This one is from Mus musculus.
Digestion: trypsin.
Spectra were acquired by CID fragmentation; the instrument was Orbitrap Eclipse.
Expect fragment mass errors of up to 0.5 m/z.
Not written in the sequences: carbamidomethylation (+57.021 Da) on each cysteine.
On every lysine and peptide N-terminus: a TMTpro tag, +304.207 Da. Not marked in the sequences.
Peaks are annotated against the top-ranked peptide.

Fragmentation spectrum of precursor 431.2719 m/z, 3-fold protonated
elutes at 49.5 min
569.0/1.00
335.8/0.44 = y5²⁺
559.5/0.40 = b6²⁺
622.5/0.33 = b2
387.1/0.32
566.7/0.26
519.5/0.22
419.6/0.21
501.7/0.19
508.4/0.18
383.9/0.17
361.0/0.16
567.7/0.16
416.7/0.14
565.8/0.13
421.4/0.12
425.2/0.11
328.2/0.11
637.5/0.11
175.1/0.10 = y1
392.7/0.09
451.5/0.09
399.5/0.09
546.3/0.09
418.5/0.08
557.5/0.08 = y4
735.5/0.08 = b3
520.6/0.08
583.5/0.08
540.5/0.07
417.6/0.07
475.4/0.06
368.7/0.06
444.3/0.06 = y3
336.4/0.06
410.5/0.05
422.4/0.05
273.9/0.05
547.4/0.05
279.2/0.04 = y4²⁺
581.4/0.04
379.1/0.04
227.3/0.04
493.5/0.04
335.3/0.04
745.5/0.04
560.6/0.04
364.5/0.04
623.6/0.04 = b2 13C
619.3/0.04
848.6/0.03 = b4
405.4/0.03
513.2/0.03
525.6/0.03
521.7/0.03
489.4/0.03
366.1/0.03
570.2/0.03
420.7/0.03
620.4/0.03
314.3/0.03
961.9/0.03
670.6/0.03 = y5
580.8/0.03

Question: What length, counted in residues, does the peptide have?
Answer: 7 amino acid residues.

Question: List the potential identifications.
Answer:
1) MWLLLRR (high)

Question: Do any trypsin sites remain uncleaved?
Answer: 1 skipped, after R6.

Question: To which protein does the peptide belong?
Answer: Twinkle mtDNA helicase (Twnk, Q8CIW5), residues 1 to 7.

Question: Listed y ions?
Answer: y1, y3, y4 and y5.

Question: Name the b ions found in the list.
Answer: b2, b3, b4 and b6.